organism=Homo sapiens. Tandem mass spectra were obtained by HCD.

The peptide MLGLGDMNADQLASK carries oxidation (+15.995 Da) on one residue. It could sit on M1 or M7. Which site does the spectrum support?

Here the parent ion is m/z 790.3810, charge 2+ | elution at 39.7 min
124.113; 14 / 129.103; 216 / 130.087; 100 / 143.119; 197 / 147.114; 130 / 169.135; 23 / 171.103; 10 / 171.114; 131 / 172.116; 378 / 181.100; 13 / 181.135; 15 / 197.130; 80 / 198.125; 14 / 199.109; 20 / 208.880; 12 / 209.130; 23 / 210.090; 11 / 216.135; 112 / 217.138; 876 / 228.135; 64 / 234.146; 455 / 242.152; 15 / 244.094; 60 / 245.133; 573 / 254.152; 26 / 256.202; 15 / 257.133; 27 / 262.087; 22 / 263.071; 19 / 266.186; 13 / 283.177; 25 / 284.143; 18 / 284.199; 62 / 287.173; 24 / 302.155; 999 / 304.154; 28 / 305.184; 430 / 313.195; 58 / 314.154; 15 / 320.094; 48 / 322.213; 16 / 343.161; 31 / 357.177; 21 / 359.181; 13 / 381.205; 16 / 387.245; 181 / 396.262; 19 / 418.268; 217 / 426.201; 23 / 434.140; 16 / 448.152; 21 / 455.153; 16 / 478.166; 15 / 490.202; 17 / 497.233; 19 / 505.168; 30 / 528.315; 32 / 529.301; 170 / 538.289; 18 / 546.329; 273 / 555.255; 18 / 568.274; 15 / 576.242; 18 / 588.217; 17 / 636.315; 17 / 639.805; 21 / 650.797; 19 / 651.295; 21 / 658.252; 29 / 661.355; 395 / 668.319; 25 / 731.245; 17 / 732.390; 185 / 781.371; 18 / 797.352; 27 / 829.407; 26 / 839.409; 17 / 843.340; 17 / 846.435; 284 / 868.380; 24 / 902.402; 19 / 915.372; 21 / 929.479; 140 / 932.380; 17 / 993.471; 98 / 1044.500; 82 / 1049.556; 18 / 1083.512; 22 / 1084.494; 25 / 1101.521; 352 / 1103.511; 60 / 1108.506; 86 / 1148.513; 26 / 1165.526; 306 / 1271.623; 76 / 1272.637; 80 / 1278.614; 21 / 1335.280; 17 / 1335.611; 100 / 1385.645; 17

Fits M7, not M1: b2 at 245.133, b3 at 302.155 and y11 at 1165.526. The location is M7: MLGLGDM(+15.99)NADQLASK.

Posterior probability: 99%
Fragment matches:
y1 147.114
y2 234.146
y3 305.184
y4 418.268
y5 546.329
y6 661.355
y7 732.390
y8 846.435
y9 993.471
y10 1108.506
y11 1165.526
y12 1278.614
y12++ 639.805
y13++ 668.319
b2 245.133
b3 302.155
y1-H2O 129.103
y1-NH3 130.087
y2-H2O 216.135
y3-H2O 287.173
y5-H2O 528.315
y5-NH3 529.301
y8-NH3 829.407
y9-CH4SO 929.479
y10-CH4SO 1044.500
y11-CH4SO 1101.521
y13-CH4SO 1271.623
y13-CH4SO++ 636.315
b3-H2O 284.143
a2 217.138
precursor-H2O++ 781.371
LG-CO internal 143.119
LG internal 171.114
GLG internal 228.135
QL internal 242.152
DQ internal 244.094
M(+15.99)N internal 262.087
DM(+15.99) internal 263.071
LGL internal 284.199
GDM(+15.99) internal 320.094
GLGD internal 343.161
DQL internal 357.177
DM(+15.99)NA internal 448.152
y13-CH4SO iso1 1272.637